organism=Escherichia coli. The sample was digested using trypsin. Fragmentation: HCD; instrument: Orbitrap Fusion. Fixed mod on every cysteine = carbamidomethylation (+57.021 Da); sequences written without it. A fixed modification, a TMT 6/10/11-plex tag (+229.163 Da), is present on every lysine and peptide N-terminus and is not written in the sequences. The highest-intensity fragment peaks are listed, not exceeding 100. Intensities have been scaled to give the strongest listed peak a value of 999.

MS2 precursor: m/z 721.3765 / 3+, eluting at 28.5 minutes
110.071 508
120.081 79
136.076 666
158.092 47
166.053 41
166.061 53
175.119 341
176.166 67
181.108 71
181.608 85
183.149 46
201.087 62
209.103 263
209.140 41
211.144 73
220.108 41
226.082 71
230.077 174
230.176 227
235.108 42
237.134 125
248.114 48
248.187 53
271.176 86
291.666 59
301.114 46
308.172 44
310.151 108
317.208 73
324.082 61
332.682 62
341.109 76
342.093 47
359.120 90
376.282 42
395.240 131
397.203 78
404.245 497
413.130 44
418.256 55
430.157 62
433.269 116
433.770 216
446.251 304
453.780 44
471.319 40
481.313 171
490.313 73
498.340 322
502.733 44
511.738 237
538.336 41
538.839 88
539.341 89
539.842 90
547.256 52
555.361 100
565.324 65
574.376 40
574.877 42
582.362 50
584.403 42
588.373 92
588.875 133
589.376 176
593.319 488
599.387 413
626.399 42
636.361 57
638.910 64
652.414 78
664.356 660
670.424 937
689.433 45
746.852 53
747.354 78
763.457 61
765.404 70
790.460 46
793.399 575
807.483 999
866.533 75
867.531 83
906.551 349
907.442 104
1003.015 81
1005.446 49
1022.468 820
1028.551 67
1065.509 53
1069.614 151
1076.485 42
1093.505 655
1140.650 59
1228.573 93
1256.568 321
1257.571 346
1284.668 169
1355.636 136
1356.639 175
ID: SEFAENDAYVHATPLIR (confidence 0.99)
Elemental formula: C94[13C]4H149N24[15N]O30 | Precursor error: +3.2 ppm | Explained intensity: 78% | Bond coverage: 14 of 16
Fragment assignments:
  110.07 immonium H
  120.08 immonium F
  136.08 immonium Y
  158.09 y1-NH3
  175.12 y1
  181.11 internal HA-CO
  183.15 internal PL-CO
  201.09 internal AE
  209.10 internal HA
  209.14 internal VH-CO
  211.14 internal PL
  230.08 internal ND
  235.11 internal AY
  237.13 internal VH
  271.18 y2-NH3
  301.11 internal NDA
  308.17 internal VHA
  310.15 internal HAT
  317.21 b1
  341.11 internal END-H2O
  359.12 internal END
  395.24 y7-H2O^2+
  404.25 y7^2+
  418.26 a2
  430.16 internal AEND
  446.25 b2
  453.78 y8^2+
  481.31 y4-NH3
  498.34 y4
  565.32 a3
  582.36 y5-NH3
  593.32 b3
  599.39 y5
  636.36 a4
  652.41 y6-H2O
  664.36 b4
  670.42 y6
  746.85 b11^2+
  747.35 b11^2+ 13C
  765.40 a5
  790.46 y7-NH3
  793.40 b5
  807.48 y7
  906.55 y8
  907.44 b6
  1005.45 b7-NH3
  1022.47 b7
  1065.51 a8
  1069.61 y9
  1076.49 b8-NH3
  1093.51 b8
  1140.65 y10
  1228.57 a9
  1256.57 b9
  1257.57 b9 13C
  1355.64 b10
  1356.64 b10 13C